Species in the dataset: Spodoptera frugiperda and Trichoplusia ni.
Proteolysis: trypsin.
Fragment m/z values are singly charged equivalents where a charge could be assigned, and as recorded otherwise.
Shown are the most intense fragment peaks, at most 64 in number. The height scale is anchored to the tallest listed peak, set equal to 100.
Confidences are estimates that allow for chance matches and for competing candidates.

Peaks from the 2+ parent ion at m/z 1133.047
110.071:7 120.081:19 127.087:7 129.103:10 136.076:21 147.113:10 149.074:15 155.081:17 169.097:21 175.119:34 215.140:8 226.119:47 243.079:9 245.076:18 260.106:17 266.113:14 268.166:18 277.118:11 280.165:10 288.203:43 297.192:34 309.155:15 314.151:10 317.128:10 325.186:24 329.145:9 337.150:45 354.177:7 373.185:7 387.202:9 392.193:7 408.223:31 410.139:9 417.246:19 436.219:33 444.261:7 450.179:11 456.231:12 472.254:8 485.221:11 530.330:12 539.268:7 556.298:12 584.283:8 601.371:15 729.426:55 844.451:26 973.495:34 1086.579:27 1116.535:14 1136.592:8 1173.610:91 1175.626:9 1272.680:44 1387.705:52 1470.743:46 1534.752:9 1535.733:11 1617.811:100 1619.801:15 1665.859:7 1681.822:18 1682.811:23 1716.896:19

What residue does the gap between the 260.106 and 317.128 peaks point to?
gap=57.022; residue=glycine (G); residue mass=57.021

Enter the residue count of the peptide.
Its length is 20 residues.

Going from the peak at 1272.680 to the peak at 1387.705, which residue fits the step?
The spacing of 115.025 matches aspartate (D), whose residue mass is 115.027.

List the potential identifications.
MQGPAVFM(ox)DVSLEDQALELR
P(correct): 99%
Close rivals: none

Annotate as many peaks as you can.
| m/z | ion |
|---|---|
| 175.119 | y(1) +R |
| 288.203 | y(2) +L |
| 417.246 | y(3) +E |
| 530.330 | y(4) +L |
| 601.371 | y(5) +A |
| 729.426 | y(6) +Q |
| 844.451 | y(7) +D |
| 973.495 | y(8) +E |
| 1086.579 | y(9) +L |
| 1173.610 | y(10) +S |
| 1272.680 | y(11) +V |
| 1387.705 | y(12) +D |
| 1534.752 | y(13) +M(ox) |
| 1681.822 | y(14) +F |
| 260.106 | b(2) +MQ |
| 317.128 | b(3) +G |
| 485.221 | b(5) +PA |
| 584.283 | b(6) +V |
| 1470.743 | y(13)-CH4SO |
| 1617.811 | y(14)-CH4SO |
| 243.079 | b(2)-NH3 |
| 127.087 | int. GP-CO |
| 155.081 | int. GP |
| 169.097 | int. PA |
| 226.119 | int. GPA |
| 245.076 | int. ED |
| 268.166 | int. PAV |
| 325.186 | int. GPAV |
| 354.177 | int. QGPA |
| 410.139 | int. FM(ox)D |
| 120.081 | Imm-F |

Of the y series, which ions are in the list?
y1, y2, y3, y4, y5, y6, y7, y8, y9, y10, y11, y12, y13 and y14.

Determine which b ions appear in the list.
b2, b3, b5 and b6.

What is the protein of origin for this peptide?
Eukaryotic translation initiation factor 3 subunit M (LOC118263919, A0A2H1VD71, Spodoptera frugiperda), residues 1 to 20.

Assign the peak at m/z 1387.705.
The annotation at m/z 1387.705 is y(12), which stands for the last 12 residues (DVSLEDQALELR), charge 1+.